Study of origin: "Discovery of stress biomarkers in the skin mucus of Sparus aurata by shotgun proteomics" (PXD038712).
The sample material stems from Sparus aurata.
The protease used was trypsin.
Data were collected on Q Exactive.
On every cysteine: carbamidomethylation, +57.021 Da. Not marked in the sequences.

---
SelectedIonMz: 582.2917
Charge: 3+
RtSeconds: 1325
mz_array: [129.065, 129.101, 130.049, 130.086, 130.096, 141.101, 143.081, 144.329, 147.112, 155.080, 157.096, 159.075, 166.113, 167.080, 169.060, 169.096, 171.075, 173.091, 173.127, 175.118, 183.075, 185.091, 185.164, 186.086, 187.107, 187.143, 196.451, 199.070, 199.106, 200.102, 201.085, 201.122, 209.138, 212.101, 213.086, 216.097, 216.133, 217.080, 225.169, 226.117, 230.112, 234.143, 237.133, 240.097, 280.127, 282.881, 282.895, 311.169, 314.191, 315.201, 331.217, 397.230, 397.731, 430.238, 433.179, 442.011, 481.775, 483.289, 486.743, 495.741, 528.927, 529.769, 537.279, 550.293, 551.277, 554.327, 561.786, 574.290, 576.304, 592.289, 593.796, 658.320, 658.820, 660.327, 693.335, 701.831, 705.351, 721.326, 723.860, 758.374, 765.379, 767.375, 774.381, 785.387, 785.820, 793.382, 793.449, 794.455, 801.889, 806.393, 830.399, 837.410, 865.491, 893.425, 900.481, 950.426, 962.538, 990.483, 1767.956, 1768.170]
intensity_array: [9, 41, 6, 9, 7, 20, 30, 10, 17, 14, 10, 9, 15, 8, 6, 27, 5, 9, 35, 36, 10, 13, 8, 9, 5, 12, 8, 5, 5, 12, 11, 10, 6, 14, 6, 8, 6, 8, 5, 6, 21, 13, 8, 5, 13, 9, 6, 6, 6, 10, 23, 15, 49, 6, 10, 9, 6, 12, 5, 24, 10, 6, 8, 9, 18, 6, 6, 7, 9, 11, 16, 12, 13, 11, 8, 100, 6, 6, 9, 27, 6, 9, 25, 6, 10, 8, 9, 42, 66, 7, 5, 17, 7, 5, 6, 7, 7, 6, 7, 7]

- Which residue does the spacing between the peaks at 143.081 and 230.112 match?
  The difference is 87.031, which corresponds to serine (S), residue mass 87.032.

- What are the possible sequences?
  AASLSEQQQQEVDRR - 0.99

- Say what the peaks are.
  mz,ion
175.118,y1
331.217,y2
166.113,y2++
529.769,y8++
593.796,y9++
658.320,y10++
701.831,y11++
758.374,y12++
801.889,y13++
837.410,y14++
143.081,b2
230.112,b3
314.191,y2-NH3
785.387,y6-NH3
793.382,y13-NH3++
212.101,b3-H2O
658.820,y10++ 13C

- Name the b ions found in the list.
  b2 and b3.

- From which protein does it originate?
  Nuclear receptor corepressor 1 (NCOR1, A0A671YEV3), residues 1841 to 1855.

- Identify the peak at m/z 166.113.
  That's y2++ at m/z 166.113, in other words the last 2 residues (RR), charge 2+.